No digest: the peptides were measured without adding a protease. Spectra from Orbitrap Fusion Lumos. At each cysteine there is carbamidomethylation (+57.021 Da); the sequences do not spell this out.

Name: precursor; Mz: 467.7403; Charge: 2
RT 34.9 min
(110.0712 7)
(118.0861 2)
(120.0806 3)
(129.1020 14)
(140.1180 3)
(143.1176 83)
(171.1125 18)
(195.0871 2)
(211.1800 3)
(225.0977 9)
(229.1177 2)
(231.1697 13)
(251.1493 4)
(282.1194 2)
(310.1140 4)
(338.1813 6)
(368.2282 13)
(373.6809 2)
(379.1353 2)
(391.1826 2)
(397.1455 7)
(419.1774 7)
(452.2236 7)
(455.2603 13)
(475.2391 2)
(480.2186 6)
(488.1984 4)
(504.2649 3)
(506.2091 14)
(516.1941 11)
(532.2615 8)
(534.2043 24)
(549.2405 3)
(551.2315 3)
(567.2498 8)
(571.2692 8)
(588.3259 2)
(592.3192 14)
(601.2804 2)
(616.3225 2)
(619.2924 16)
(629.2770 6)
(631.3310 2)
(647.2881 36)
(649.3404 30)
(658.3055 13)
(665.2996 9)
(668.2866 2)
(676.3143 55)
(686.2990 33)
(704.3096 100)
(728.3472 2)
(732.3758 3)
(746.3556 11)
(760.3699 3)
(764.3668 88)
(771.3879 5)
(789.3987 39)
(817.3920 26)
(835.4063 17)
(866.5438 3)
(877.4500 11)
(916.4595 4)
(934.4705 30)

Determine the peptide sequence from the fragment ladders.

Neutral mass 933.466 Da (precursor m/z 467.7403, 2+).

Start at 19.018 (water plus a proton) and follow the y series from the C-terminus:
y1 118.0861: +99.0683 = V
y2 231.1697: +113.0836 = L/I
y3 368.2282: +137.0585 = H
y4 455.2603: +87.0321 = S
y5 592.3192: +137.0589 = H
y6 649.3404: +57.0212 = G
y7 764.3668: +115.0264 = D
y8 877.4500: +113.0832 = L/I
Intact peptide (MH+) less the final y ion: 57.02 = G

b series, N-terminal residue first, counted from a proton (1.007):
b2 171.1125: +170.1052 = perhaps A + V, or G + L/I (order unknown)
b? 480.2186: +309.1061 = an unresolved gap
b? 567.2498: +87.0312 = S
b? 704.3096: +137.0598 = H
b? 817.3920: +113.0824 = L/I
(MH+ - H2O) less the final b ion: 99.07 = V

Sequence matched: GLDGHSHLV (theoretical mass 933.467 Da). These steps cannot tell L from I.

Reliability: 0.99
Peak identities: {"immonium H": 110.0712, "y1": 118.0861, "a2": 143.1176, "b2": 171.1125, "internal GH": 195.0871, "internal HS": 225.0977, "internal LD": 229.1177, "y2": 231.1697, "internal HL": 251.1493, "internal GHS": 282.1194, "internal DGH": 310.1140, "internal SHL": 338.1813, "y3": 368.2282, "y7-H2O++": 373.6809, "internal DGHS": 397.1455, "internal GHSH": 419.1774, "a5": 452.2236, "y4": 455.2603, "internal HSHL": 475.2391, "b5": 480.2186, "b6-H2O": 549.2405, "b6": 567.2498, "y5": 592.3192, "y6-H2O": 631.3310, "y6": 649.3404, "a7": 676.3143, "b7-H2O": 686.2990, "b7": 704.3096, "y7-H2O": 746.3556, "y7": 764.3668, "a8": 789.3987, "b8": 817.3920, "y8": 877.4500, "parent": 934.4705}